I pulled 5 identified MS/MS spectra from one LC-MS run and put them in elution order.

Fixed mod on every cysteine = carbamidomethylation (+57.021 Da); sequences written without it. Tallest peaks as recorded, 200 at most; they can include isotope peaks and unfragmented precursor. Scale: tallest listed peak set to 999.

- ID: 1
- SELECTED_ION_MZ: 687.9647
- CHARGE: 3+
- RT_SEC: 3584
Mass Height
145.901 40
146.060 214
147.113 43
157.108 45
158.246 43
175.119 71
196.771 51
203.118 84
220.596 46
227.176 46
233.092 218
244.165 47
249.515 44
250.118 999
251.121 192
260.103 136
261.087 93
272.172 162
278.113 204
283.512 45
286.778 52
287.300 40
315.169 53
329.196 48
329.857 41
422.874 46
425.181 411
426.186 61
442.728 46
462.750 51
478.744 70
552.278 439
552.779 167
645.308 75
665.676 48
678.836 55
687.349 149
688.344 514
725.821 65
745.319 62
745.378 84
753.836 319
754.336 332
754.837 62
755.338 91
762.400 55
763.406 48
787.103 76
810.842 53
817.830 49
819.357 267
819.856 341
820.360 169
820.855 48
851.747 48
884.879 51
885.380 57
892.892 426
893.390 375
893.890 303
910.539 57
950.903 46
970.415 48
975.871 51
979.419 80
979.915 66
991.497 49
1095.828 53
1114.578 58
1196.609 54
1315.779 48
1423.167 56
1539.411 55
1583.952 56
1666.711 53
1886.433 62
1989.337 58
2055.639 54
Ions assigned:
175.119  y(1)
272.172  y(2)
762.400  y(7)
478.744  y(9)²⁺
552.278  y(10)²⁺
645.308  y(12)²⁺
753.836  y(14)²⁺
819.357  y(15)²⁺
892.892  y(16)²⁺
278.113  b(2)
425.181  b(3)
157.108  y(1)-H2O
745.378  y(7)-NH3
745.319  y(14)-NH3²⁺
810.842  y(15)-NH3²⁺
260.103  b(2)-H2O
261.087  b(2)-NH3
250.118  a(2)
251.121  a(2) isotope
426.186  b(3) isotope
552.779  y(10)²⁺ isotope
754.336  y(14)²⁺ isotope
754.837  y(14)²⁺ 2nd isotope
755.338  y(14)²⁺ 3rd isotope
763.406  y(7) isotope
819.856  y(15)²⁺ isotope
820.360  y(15)²⁺ 2nd isotope
820.855  y(15)²⁺ 3rd isotope
893.390  y(16)²⁺ isotope
893.890  y(16)²⁺ 2nd isotope
Proposed peptide: NYFMGCADFGHGGGYRPR, high, 99%
PTMs: only the fixed ones
Chemical formula: C90H124N28O25S2
Cleavages seen: 9 of 17

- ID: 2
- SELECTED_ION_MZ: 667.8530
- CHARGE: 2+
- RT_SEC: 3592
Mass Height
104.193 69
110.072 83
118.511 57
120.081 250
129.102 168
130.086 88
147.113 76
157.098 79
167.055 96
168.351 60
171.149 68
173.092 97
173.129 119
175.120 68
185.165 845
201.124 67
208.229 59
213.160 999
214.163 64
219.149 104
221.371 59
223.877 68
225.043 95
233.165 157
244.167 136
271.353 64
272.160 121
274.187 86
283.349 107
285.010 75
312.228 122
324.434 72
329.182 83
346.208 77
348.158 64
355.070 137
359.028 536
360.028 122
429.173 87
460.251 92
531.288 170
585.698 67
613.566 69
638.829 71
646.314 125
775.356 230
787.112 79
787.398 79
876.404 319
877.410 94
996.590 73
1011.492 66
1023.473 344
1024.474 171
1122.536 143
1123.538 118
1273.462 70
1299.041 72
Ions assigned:
147.113  y(1)
346.208  y(3)
460.251  y(4)
531.288  y(5)
646.314  y(6)
775.356  y(7)
876.404  y(8)
1023.473  y(9)
1122.536  y(10)
213.160  b(2)
312.228  b(3)
129.102  y(1)-H2O
130.086  y(1)-NH3
201.124  y(2)-NH3
329.182  y(3)-NH3
185.165  a(2)
429.173  internal-DANQ
120.081  imm(F)
214.163  b(2) isotope
877.410  y(8) isotope
1024.474  y(9) isotope
1123.538  y(10) isotope
Proposed peptide: VLVFTEDANQAK, high, 99%
PTMs: none
Chemical formula: C59H95N15O20
Cleavages seen: 9 of 11
From protein: Large ribosomal subunit protein uL1m (mrpl1, A0A8C4EPS5)
Residues: 158-169

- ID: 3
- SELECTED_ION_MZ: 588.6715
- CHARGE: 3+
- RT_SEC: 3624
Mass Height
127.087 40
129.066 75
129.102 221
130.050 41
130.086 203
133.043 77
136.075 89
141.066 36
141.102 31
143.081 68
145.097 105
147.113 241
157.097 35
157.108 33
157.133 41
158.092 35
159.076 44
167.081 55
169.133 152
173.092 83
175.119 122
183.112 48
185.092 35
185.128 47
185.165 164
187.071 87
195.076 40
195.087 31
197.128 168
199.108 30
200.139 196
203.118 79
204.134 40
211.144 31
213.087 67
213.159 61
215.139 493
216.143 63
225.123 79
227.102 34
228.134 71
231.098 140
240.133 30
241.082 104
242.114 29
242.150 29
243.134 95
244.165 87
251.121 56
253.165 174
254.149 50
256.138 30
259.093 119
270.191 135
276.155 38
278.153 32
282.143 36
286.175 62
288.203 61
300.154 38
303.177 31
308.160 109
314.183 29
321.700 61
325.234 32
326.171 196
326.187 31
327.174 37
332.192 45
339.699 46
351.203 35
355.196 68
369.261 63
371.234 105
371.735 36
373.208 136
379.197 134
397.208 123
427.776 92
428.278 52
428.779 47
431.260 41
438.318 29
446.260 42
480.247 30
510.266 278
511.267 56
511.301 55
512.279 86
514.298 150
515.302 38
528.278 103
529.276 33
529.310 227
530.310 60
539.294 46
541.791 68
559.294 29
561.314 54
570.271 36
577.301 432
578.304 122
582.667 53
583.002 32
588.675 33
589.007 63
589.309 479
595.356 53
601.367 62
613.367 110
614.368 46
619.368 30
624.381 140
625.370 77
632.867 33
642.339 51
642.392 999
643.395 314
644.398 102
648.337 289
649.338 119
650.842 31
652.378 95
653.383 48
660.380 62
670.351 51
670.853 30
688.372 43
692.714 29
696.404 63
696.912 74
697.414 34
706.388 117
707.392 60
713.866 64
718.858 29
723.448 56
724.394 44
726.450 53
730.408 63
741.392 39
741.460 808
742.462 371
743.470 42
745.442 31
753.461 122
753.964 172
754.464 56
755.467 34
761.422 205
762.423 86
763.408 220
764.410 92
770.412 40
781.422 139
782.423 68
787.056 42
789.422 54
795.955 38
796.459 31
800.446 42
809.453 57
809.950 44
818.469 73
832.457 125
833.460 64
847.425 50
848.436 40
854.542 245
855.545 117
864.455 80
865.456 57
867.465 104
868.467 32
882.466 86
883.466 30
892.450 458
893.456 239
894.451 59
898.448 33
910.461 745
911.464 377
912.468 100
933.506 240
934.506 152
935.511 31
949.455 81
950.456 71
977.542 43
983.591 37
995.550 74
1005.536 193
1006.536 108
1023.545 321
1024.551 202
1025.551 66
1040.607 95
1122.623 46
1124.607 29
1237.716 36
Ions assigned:
147.113  y(1)
276.155  y(2)
373.208  y(3)
529.310  y(4)
642.392  y(5)
321.700  y(5)²⁺
741.460  y(6)
371.234  y(6)²⁺
854.542  y(7)
427.776  y(7)²⁺
983.591  y(8)
1040.607  y(9)
696.912  y(12)²⁺
753.461  y(13)²⁺
259.093  b(2)
528.278  b(4)
724.394  b(6)
781.422  b(7)
910.461  b(8)
1023.545  b(9)
512.279  b(9)²⁺
1122.623  b(10)
696.404  b(12)²⁺
809.453  b(14)²⁺
129.102  y(1)-H2O
130.086  y(1)-NH3
355.196  y(3)-H2O
511.301  y(4)-H2O
624.381  y(5)-H2O
625.370  y(5)-NH3
723.448  y(6)-H2O
241.082  b(2)-H2O
510.266  b(4)-H2O
706.388  b(6)-H2O
763.408  b(7)-H2O
892.450  b(8)-H2O
1005.536  b(9)-H2O
800.446  b(14)-H2O²⁺
231.098  a(2)
882.466  a(8)
995.550  a(9)
582.667  parent-H2O³⁺
588.675  parent³⁺
157.097  internal-VG
159.076  internal-GE-CO
169.133  internal-PV-CO
185.165  internal-LV-CO
187.071  internal-GE
197.128  internal-PV
199.108  internal-PE-CO
213.159  internal-LV
227.102  internal-PE
254.149  internal-PVG
270.191  internal-LR
282.143  internal-GEL-H2O
300.154  internal-GEL
369.261  internal-VLR
371.735  y(6)²⁺ isotope
428.278  y(7)²⁺ isotope
428.779  y(7)²⁺ 2nd isotope
511.267  b(4)-H2O isotope
530.310  y(4) isotope
583.002  parent-H2O³⁺ isotope
589.007  parent³⁺ isotope
643.395  y(5) isotope
644.398  y(5) 2nd isotope
697.414  y(12)²⁺ isotope
707.392  b(6)-H2O isotope
742.462  y(6) isotope
743.470  y(6) 2nd isotope
753.964  y(13)²⁺ isotope
754.464  y(13)²⁺ 2nd isotope
764.410  b(7)-H2O isotope
782.423  b(7) isotope
809.950  b(14)²⁺ isotope
855.545  y(7) isotope
883.466  a(8) isotope
893.456  b(8)-H2O isotope
894.451  b(8)-H2O 2nd isotope
911.464  b(8) isotope
912.468  b(8) 2nd isotope
1006.536  b(9)-H2O isotope
1024.551  b(9) isotope
1025.551  b(9) 2nd isotope
Proposed peptide: EELRPVGELVLRPEK, high, 99%
PTMs: none
Chemical formula: C78H134N22O24
Cleavages seen: 12 of 14
From protein: Cytochrome P450 4V2 (LOC127354052, A0A8C4INV9)
Residues: 492-506
Further peaks fit a co-eluting peptide: EITALAPTTMK/2 at m/z 588.32, with b(2) 243.134, y(2) 278.153, y(4) 480.247, y(5) 577.301, y(6) 648.337, y(7) 761.422, y(8) 832.457, y(9) 933.506

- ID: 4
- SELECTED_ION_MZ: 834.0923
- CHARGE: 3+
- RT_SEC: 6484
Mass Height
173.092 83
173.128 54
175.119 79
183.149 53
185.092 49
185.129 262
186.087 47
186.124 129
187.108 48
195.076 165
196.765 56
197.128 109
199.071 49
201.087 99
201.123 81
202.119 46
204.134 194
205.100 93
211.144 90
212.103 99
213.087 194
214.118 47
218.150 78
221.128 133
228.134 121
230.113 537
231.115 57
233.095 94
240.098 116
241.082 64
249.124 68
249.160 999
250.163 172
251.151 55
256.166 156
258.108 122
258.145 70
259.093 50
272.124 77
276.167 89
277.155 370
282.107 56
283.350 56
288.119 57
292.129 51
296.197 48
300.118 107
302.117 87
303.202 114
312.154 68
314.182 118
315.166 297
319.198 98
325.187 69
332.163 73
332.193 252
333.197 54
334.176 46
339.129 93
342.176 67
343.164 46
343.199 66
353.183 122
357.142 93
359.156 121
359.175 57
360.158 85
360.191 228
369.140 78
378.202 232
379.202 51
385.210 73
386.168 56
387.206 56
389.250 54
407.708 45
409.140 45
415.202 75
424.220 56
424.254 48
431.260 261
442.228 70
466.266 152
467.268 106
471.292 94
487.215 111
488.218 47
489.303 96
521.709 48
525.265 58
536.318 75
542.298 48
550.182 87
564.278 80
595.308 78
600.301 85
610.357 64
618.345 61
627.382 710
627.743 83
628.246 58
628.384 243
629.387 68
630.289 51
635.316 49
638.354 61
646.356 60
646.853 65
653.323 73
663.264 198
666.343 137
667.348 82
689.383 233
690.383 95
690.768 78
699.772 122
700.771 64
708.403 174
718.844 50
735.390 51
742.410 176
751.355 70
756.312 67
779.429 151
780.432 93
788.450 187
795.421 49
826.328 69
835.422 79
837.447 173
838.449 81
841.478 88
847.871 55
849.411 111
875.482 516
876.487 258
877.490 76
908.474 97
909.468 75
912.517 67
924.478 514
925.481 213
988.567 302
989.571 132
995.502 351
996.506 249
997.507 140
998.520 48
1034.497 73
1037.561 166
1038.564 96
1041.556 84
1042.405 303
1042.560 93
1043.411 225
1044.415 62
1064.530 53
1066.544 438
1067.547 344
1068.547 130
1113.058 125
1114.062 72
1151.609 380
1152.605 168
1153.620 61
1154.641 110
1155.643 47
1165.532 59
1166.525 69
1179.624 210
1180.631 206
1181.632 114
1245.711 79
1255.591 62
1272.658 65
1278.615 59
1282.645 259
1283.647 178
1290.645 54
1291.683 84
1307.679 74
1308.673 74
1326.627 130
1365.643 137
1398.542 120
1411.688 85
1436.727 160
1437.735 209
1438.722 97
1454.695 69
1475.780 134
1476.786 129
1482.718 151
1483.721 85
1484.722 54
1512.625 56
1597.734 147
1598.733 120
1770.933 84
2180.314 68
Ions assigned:
204.134  y(2)
332.193  y(3)
431.260  y(4)
627.382  y(6)
742.410  y(7)
841.478  y(8)
912.517  y(9)
1041.556  y(10)
1154.641  y(11)
646.356  y(12)²⁺
1475.780  y(14)
795.421  y(15)²⁺
277.155  b(2)
378.202  b(3)
186.124  y(2)-H2O
187.108  y(2)-NH3
314.182  y(3)-H2O
315.166  y(3)-NH3
610.357  y(6)-NH3
360.191  b(3)-H2O
249.160  a(2)
296.197  internal-PVV
312.154  internal-VDP
332.163  internal-MSL
424.254  internal-PVVQ
564.278  internal-PSHLE
635.316  internal-PSHLEA
250.163  a(2) isotope
333.197  y(3) isotope
379.202  b(3) isotope
628.384  y(6) isotope
629.387  y(6) 2nd isotope
646.853  y(12)²⁺ isotope
1042.560  y(10) isotope
1155.643  y(11) isotope
1476.786  y(14) isotope
Proposed peptide: YITMSLMANPSHLEAVDPVVQGK, high, 99%
PTMs: none
Chemical formula: C110H178N28O34S2
Cleavages seen: 14 of 22
From protein: 2-oxoglutarate dehydrogenase complex component E1 (OGDH, A0A8P4FZA4)
Residues: 387-409

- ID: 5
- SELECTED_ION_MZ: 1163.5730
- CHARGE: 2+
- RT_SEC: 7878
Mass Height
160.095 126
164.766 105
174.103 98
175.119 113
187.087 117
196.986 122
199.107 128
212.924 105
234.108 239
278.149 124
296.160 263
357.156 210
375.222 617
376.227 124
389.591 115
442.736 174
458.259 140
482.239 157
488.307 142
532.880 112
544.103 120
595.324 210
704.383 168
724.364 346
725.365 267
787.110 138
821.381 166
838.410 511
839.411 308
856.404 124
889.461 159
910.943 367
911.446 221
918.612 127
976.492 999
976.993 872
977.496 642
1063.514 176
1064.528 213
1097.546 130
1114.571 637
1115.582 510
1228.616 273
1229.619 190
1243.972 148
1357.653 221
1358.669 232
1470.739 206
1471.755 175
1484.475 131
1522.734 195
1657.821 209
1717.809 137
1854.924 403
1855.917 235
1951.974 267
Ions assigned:
375.222  y(3)
488.307  y(4)
704.383  y(6)
889.461  y(8)
1114.571  y(10)
1228.616  y(11)
1357.653  y(12)
1470.739  y(13)
1854.924  y(16)
1951.974  y(17)
976.492  y(17)²⁺
856.404  b(7)
1097.546  y(10)-NH3
357.156  b(3)-H2O
199.107  internal-PT
278.149  internal-PPT-H2O
296.160  internal-PPT
458.259  internal-DTLK
482.239  internal-WPPT
595.324  internal-PPTWL
724.364  internal-PPTWLE
376.227  y(3) isotope
725.365  internal-PPTWLE isotope
976.993  y(17)²⁺ isotope
977.496  y(17)²⁺ 2nd isotope
1115.582  y(10) isotope
1229.619  y(11) isotope
1471.755  y(13) isotope
1855.917  y(16) isotope
Proposed peptide: TSWPPTWLENPQGQDTLKDI, high, 99%
PTMs: none
Chemical formula: C105H156N26O34
Cleavages seen: 10 of 19
From protein: Glutathione S-transferase rho (A0A8P4G7K0)
Residues: 184-203

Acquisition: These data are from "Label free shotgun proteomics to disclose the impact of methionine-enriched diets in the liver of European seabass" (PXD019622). Sample from Dicentrarchus labrax. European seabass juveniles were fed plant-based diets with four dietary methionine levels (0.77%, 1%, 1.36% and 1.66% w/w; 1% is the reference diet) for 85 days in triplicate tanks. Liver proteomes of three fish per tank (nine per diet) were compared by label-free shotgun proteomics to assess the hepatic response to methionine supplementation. Digestion protease: trypsin. The data come from Q Exactive.